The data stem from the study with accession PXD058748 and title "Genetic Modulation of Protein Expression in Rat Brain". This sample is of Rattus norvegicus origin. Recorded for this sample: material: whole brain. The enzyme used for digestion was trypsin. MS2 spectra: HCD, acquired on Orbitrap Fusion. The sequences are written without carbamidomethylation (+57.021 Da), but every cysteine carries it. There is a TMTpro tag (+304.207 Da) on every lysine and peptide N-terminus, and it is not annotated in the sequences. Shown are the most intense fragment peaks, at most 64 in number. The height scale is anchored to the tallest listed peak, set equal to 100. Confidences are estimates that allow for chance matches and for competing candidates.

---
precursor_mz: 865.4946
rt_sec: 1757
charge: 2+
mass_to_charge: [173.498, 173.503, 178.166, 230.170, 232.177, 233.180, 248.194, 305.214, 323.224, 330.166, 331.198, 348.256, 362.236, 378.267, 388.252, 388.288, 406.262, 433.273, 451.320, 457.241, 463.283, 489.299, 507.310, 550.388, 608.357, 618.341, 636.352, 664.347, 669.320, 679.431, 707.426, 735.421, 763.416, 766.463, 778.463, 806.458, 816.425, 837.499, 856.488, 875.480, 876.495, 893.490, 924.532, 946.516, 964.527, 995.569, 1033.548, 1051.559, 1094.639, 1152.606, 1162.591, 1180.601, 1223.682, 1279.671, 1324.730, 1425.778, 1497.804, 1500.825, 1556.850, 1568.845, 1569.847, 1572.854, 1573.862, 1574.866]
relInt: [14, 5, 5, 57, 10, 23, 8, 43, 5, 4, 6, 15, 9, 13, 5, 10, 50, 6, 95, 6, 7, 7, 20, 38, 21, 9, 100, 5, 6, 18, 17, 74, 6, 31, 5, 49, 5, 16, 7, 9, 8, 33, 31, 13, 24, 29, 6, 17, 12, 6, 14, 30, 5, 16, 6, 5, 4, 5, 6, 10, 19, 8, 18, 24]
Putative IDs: {"TTEVASASEVK": "near certain, 99%"}
Modifications: only the fixed ones; Molecular formula: C62[13C]14H130N14[15N]4O26; Precursor mass error: -0.5 ppm; Matched intensity: 73%; Stretches of unproven order: none
Peak labels: 305.214 (intact tag), 330.166 (TEV internal), 378.267 (a1), 406.262 (b1), 451.320 (y1), 489.299 (b2-H2O), 507.310 (b2), 550.388 (y2), 608.357 (a3), 618.341 (b3-H2O), 636.352 (b3), 679.431 (y3), 707.426 (a4), 735.421 (b4), 766.463 (y4), 778.463 (a5), 806.458 (b5), 837.499 (y5), 856.488 (parent-H2O^2+), 875.480 (b6-H2O), 893.490 (b6), 924.532 (y6), 946.516 (b7-H2O), 964.527 (b7), 995.569 (y7), 1033.548 (b8-H2O), 1051.559 (b8), 1094.639 (y8), 1152.606 (a9), 1162.591 (b9-H2O), 1180.601 (b9), 1223.682 (y9), 1279.671 (b10), 1324.730 (y10)